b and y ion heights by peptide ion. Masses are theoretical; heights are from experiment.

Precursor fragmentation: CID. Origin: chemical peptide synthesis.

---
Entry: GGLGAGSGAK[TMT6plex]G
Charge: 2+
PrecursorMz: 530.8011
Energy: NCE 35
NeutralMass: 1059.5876
x: [228.1343,285.1557,324.6975,356.1928,388.7268,413.2143,417.2375,433.2972,473.7796,493.2850,500.2463,502.2903,504.3343,557.2678,561.3558,628.3049,648.3878,705.4092,776.4464,833.4678]
I: [21,42,21,294,63,105,294,515,158,936,179,53,284,53,683,95,347,999,137,74]
annotation: ["b3","b4","y5²⁺","b5","y7²⁺","b6","y8²⁺","y2","y9²⁺","b10²⁺","b7","y10²⁺","y3","b8","y4","b9","y5","y6","y7","y8"]

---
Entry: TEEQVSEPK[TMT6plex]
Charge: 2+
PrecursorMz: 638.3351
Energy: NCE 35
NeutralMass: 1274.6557
x: [231.0975,360.1401,376.2757,458.7687,473.3285,488.1987,523.2900,587.2672,602.3711,674.2991,689.4031,788.4716,803.3417,916.5301,1045.5728]
I: [20,30,30,50,999,90,80,390,210,70,509,120,450,30,20]
annotation: ["b2","b3","y1","y6²⁺","y2","b4","y7²⁺","b5","y3","b6","y4","y5","b7","y6","y7"]

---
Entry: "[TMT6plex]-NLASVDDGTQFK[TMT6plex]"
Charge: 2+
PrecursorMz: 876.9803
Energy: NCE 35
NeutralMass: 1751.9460
x: [344.2131,376.2757,457.2972,523.3442,528.3343,615.3663,651.4027,714.4348,752.4504,809.4719,829.4617,924.4988,944.4886,1001.5101,1039.5258,1102.5577,1138.5941,1225.6262,1230.6163,1296.6633,1377.6848,1409.7474]
I: [220,150,220,160,290,170,100,170,40,999,629,519,869,30,310,50,110,320,90,250,90,110]
annotation: ["b1","y1","b2","y2","b3","b4","y3","b5","y4","y5","b6","y6","b7","b8","y7","b9","y8","y9","b10","y10","b11","y11"]

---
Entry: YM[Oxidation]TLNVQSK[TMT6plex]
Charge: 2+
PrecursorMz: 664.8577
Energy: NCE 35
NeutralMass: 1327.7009
x: [311.1060,345.7210,376.2757,402.7425,412.1537,459.2845,463.3078,509.8083,525.2377,583.3260,591.3663,639.2807,690.4348,738.3491,804.4777,866.4077,917.5618,953.4397,1018.6094]
I: [120,20,270,20,110,20,519,70,90,60,999,180,320,300,529,100,180,40,390]
annotation: ["b2","y4²⁺","y1","y5²⁺","b3","y6²⁺","y2","y7²⁺","b4","y8²⁺","y3","b5","y4","b6","y5","b7","y6","b8","y7"]

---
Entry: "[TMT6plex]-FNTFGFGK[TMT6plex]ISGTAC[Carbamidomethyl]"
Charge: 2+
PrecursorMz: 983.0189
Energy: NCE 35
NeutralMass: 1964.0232
x: [377.2386,491.2816,585.3129,592.3292,608.2708,679.3871,735.9291,739.3976,779.4451,794.9032,796.4191,807.9559,858.4797,893.9982,943.4875,965.5287,1000.5090,1022.5502,1169.6187,1226.6400,1357.7668,1373.7085,1470.8510,1474.7562,1557.8829,1588.7991,1614.9044]
I: [170,150,10,150,30,410,549,190,490,20,150,320,999,749,220,290,50,240,100,380,100,180,80,130,20,130,10]
annotation: ["b1","b2","y9²⁺","b3","y6","b8²⁺","b9²⁺","b4","b10²⁺","y13²⁺","b5","b11²⁺","b12²⁺","b13²⁺","b6","y7","b7","y8","y9","y10","b8","y11","b9","y12","b10","y13","b11"]

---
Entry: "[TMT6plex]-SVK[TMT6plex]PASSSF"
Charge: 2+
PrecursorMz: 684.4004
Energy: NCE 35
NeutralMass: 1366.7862
x: [253.1183,317.2022,416.2707,427.1823,435.7943,471.3128,498.2195,514.8289,558.3448,595.2722,601.8609,773.5286,941.6184,952.5301,1028.6505,1051.5985,1115.6825]
I: [30,170,200,10,40,480,10,519,809,360,999,619,50,320,30,160,20]
annotation: ["y2","b1","b2","y4","b4²⁺","b5²⁺","y5","b6²⁺","b7²⁺","y6","b8²⁺","b3","b5","y7","b6","y8","b7"]

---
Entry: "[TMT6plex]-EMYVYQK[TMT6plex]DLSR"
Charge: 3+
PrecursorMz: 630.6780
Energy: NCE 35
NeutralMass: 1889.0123
x: [359.2128,375.2350,488.2929,490.2533,569.8245,619.3588,653.3166,700.8904,752.3850,758.3995,766.4106,814.9415,847.5199,858.4576,915.4484,1043.5070,1138.6418]
I: [50,250,10,60,40,20,90,140,110,999,120,60,10,210,30,10,10]
annotation: ["b1","y3","y6²⁺","b2","y7²⁺","y8²⁺","b3","y9²⁺","b4","b8²⁺","y10²⁺","b9²⁺","y5","b10²⁺","b5","b6","y7"]